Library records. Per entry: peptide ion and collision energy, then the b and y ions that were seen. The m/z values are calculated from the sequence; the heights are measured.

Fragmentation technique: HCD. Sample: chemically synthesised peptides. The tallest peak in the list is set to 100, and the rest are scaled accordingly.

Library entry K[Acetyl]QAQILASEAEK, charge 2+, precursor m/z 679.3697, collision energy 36
peak 299.171 I=100 b(2)
peak 1059.568 I=71 y(10)
peak 747.388 I=67 y(7)
peak 563.267 I=59 y(5)
peak 634.304 I=59 y(6)
peak 370.208 I=47 b(3)
peak 860.472 I=42 y(8)
peak 347.193 I=41 y(3)
peak 476.235 I=24 y(4)
peak 988.531 I=21 y(9)
peak 147.113 I=20 y(1)
peak 276.155 I=17 y(2)
peak 498.267 I=16 b(4)
peak 611.351 I=10 b(5)
peak 1187.627 I=9 y(11)
peak 594.317 I=3 y(11)²⁺
peak 724.435 I=2 b(6)

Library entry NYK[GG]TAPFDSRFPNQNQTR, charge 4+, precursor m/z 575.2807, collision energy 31
peak 803.890 I=100 y(13)²⁺
peak 681.829 I=95 y(11)²⁺
peak 755.363 I=78 y(12)²⁺
peak 624.316 I=72 y(10)²⁺
peak 536.262 I=53 y(13)³⁺
peak 674.336 I=17 y(16)³⁺
peak 692.336 I=17 b(5)
peak 518.268 I=12 y(4)
peak 839.408 I=10 y(14)²⁺
peak 520.251 I=9 b(3)
peak 889.932 I=8 y(15)²⁺
peak 646.327 I=7 y(5)
peak 278.114 I=6 b(2)
peak 404.225 I=6 y(3)
peak 857.422 I=6 y(7)
peak 175.119 I=5 y(1)
peak 276.167 I=4 y(2)
peak 621.299 I=4 b(4)
peak 580.800 I=3 y(9)²⁺
peak 721.347 I=3 b(11)²⁺
peak 760.370 I=3 y(6)
peak 789.389 I=3 b(6)
peak 890.924 I=3 b(14)²⁺
peak 1004.491 I=3 y(8)
peak 323.667 I=2 y(5)²⁺
peak 346.672 I=2 b(5)²⁺
peak 395.198 I=2 b(6)²⁺
peak 429.215 I=2 y(7)²⁺
peak 728.691 I=2 y(17)³⁺

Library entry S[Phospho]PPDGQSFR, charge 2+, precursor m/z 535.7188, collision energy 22
peak 806.379 I=100 y(7)
peak 452.220 I=42 y(8)²⁺
peak 403.693 I=37 y(7)²⁺
peak 709.326 I=34 y(6)
peak 409.219 I=18 y(3)
peak 594.299 I=17 y(5)
peak 537.278 I=11 y(4)
peak 175.119 I=7 y(1)
peak 322.187 I=4 y(2)
peak 265.058 I=3 b(2)
peak 362.111 I=2 b(3)

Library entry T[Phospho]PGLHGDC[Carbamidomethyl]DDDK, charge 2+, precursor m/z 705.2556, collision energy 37
peak 262.140 I=100 y(2)
peak 824.273 I=93 y(7)
peak 961.332 I=65 y(8)
peak 147.113 I=46 y(1)
peak 481.169 I=39 y(8)²⁺
peak 652.224 I=38 y(5)
peak 1074.416 I=35 y(9)
peak 614.749 I=33 y(11)²⁺
peak 377.167 I=32 y(3)
peak 1131.437 I=16 y(10)
peak 537.711 I=14 y(9)²⁺
peak 566.222 I=12 y(10)²⁺
peak 492.194 I=11 y(4)
peak 767.251 I=11 y(6)
peak 1228.490 I=7 y(11)
peak 279.074 I=6 b(2)

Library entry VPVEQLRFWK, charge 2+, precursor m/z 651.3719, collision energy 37
peak 1006.547 I=100 y(7)
peak 197.128 I=67 b(2)
peak 1105.615 I=66 y(8)
peak 601.838 I=53 y(9)²⁺
peak 877.504 I=37 y(6)
peak 1202.668 I=22 y(9)
peak 749.446 I=21 y(5)
peak 147.113 I=15 y(1)
peak 636.362 I=15 y(4)
peak 553.298 I=12 b(5)
peak 333.192 I=8 y(2)
peak 480.261 I=8 y(3)
peak 503.777 I=7 y(7)²⁺
peak 822.483 I=5 b(7)
peak 425.239 I=4 b(4)
peak 969.552 I=4 b(8)
peak 296.197 I=3 b(3)
peak 411.745 I=2 b(7)²⁺
peak 439.256 I=1 y(6)²⁺

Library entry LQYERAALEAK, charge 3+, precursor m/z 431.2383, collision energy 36
peak 218.150 I=100 y(2)
peak 147.113 I=80 y(1)
peak 525.783 I=29 y(9)²⁺
peak 832.431 I=17 b(7)
peak 242.150 I=15 b(2)
peak 589.812 I=12 y(10)²⁺
peak 347.193 I=8 y(3)
peak 460.277 I=7 y(4)
peak 444.251 I=6 y(8)²⁺
peak 602.351 I=6 y(6)
peak 887.495 I=5 y(8)
peak 379.730 I=4 y(7)²⁺
peak 531.314 I=4 y(5)
peak 758.452 I=3 y(7)

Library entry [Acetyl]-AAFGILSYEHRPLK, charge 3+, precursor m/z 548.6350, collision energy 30
peak 656.872 I=100 y(11)²⁺
peak 730.406 I=39 y(12)²⁺
peak 571.819 I=32 y(9)²⁺
peak 765.925 I=23 y(13)²⁺
peak 515.277 I=15 y(8)²⁺
peak 628.362 I=14 y(10)²⁺
peak 185.092 I=10 b(2)
peak 1029.548 I=8 y(8)
peak 650.410 I=7 y(5)
peak 332.160 I=6 b(3)
peak 389.182 I=6 b(4)
peak 357.250 I=5 y(3)
peak 779.452 I=4 y(6)
peak 942.516 I=4 y(7)
peak 471.761 I=3 y(7)²⁺
peak 513.351 I=3 y(4)
peak 1142.632 I=3 y(9)
peak 147.113 I=2 y(1)
peak 325.708 I=1 y(5)²⁺

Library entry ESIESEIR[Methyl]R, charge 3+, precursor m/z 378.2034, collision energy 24
peak 402.222 I=100 y(6)²⁺
peak 337.701 I=42 y(5)²⁺
peak 458.764 I=31 y(7)²⁺
peak 502.280 I=11 y(8)²⁺
peak 229.664 I=5 y(3)²⁺
peak 294.185 I=3 y(4)²⁺
peak 175.119 I=2 y(1)
peak 217.082 I=1 b(2)

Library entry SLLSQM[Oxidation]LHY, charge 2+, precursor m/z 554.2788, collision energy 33
peak 201.123 I=100 b(2)
peak 794.350 I=72 y(6)
peak 907.434 I=58 y(7)
peak 182.081 I=52 y(1)
peak 319.140 I=45 y(2)
peak 707.318 I=16 y(5)
peak 579.260 I=15 y(4)
peak 432.224 I=12 y(3)
peak 454.221 I=12 y(7)²⁺
peak 314.207 I=6 b(3)

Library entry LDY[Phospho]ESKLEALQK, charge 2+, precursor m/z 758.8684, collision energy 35
peak 472.148 I=100 b(3)
peak 147.113 I=79 y(1)
peak 701.419 I=60 y(6)
peak 459.293 I=59 y(4)
peak 601.191 I=58 b(4)
peak 229.118 I=55 b(2)
peak 916.546 I=54 y(8)
peak 275.171 I=52 y(2)
peak 588.335 I=50 y(5)
peak 702.326 I=43 y(11)²⁺
peak 1129.481 I=41 b(9)
peak 829.514 I=37 y(7)
peak 388.255 I=35 y(3)
peak 644.813 I=31 y(10)²⁺
peak 816.318 I=29 b(6)
peak 1045.589 I=27 y(9)
peak 929.402 I=25 b(7)
peak 688.223 I=23 b(5)
peak 1058.444 I=23 b(8)
peak 1242.565 I=18 b(10)
peak 565.244 I=10 b(9)²⁺
peak 1288.618 I=7 y(10)
peak 1403.645 I=7 y(11)
peak 529.726 I=6 b(8)²⁺
peak 458.777 I=5 y(8)²⁺